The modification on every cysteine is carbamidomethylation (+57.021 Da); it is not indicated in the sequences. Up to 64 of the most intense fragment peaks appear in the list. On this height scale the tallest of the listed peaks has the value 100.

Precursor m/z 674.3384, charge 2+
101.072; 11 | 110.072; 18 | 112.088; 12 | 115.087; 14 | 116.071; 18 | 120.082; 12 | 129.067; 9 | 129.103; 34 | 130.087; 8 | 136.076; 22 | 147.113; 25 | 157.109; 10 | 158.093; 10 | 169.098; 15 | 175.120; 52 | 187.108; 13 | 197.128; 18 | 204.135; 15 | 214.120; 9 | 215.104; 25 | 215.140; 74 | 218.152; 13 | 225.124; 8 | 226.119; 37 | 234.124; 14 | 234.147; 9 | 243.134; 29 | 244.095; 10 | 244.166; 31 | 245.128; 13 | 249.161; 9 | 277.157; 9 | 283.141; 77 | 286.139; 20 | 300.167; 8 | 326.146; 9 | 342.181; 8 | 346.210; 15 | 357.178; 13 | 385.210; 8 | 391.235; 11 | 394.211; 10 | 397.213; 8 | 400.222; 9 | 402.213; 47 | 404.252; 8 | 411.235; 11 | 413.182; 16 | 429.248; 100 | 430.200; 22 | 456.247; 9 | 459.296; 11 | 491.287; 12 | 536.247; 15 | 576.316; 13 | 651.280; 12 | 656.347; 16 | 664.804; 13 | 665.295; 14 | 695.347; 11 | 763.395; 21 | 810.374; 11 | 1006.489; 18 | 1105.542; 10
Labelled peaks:
imm(Q): 101.072
y1-H2O: 129.103
y1-NH3: 130.087
y1: 147.113
a2: 215.140
b2-H2O: 225.124
b2: 243.134
y4: 404.252
y5: 491.287
y8: 763.395
y10: 1006.489
y11: 1105.542
ID: EIVDQSNASSAVK [very high, 99%]
Elemental formula: C55H94N16O23; Calculated mass: 1346.6678 Da; Bond coverage: 6 of 12; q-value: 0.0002; Source protein: Na(+)/H(+) antiporter 2 (NCU00430, Q7RXS9); Location: 834-846; Species: Neurospora crassa; Stretches of unproven order: E1-I2, D4-Q5, S6-A8, S10-V12

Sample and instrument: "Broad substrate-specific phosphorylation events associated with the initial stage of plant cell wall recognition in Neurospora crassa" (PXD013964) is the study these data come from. The sample originates from Neurospora crassa. Sample details: strain: FGSC 2489; genotype: wild type; medium: Vogel's salts, pre-grown on 2% sucrose; treatment: cellobiose; dose: 0.5%; time: 2 minute. Protein cleavage by trypsin. Which instrument? Q Exactive.